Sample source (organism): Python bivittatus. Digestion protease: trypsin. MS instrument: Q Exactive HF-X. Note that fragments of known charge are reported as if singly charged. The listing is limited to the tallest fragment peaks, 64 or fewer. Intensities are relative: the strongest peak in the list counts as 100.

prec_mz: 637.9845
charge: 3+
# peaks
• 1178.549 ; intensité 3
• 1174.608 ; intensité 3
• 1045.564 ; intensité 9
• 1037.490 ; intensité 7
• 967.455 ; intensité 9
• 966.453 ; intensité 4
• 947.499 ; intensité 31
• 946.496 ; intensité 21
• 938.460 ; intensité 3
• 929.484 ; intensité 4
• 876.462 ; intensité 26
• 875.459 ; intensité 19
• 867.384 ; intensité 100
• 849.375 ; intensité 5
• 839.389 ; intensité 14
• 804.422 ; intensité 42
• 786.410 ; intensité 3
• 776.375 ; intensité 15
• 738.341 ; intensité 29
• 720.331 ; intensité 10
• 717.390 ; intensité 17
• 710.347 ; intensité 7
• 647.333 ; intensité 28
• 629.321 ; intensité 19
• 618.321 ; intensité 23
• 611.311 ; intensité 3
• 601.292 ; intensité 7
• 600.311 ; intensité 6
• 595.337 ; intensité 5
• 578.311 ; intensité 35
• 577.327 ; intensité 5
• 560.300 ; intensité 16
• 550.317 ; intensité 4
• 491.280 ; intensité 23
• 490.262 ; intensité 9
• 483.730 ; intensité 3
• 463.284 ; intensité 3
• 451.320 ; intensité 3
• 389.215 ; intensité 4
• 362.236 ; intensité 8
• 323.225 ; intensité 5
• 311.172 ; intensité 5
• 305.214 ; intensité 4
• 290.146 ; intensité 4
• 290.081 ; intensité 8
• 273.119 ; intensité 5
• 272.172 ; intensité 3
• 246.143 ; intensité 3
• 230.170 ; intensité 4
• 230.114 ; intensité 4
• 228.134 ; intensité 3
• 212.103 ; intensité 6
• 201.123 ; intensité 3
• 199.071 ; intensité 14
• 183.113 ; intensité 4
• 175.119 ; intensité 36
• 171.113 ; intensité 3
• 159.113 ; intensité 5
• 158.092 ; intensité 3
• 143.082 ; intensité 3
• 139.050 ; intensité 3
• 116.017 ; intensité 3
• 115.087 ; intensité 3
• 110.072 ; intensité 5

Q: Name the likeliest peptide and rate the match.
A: (tmtpro)-GESC(cam)EVAASVQTVDR [0.99]

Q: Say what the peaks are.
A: 115.087 is internal-AA-CO; 143.082 is internal-AA; 158.092 is y1-NH3+; 171.113 is internal-VA; 175.119 is y1+; 183.113 is internal-TV-H2O; 201.123 is internal-TV; 212.103 is internal-QT-H2O; 228.134 is internal-VQ; 230.114 is internal-QT; 273.119 is y2-NH3+; 290.081 is internal-C(cam)E; 290.146 is y2+; 305.214 is cleaved tag; 362.236 is b1+; 389.215 is y3+; 463.284 is a2+; 490.262 is y4+; 491.280 is b2+; 550.317 is a3+; 560.300 is b3-H2O+; 578.311 is b3+; 600.311 is y5-H2O+; 601.292 is y5-NH3+; 618.321 is y5+; 710.347 is a4+; 717.390 is y6+; 720.331 is b4-H2O+; 738.341 is b4+; 786.410 is y7-H2O+; 804.422 is y7+; 839.389 is a5+; 849.375 is b5-H2O+; 867.384 is b5+; 875.459 is y8+; 938.460 is a6+; 946.496 is y9+; 966.453 is b6+; 1037.490 is b7+; 1045.564 is y10+; 1174.608 is y11+

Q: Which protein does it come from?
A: Titin (TTN, A0A9F5I8Y1), residues 27630 to 27644.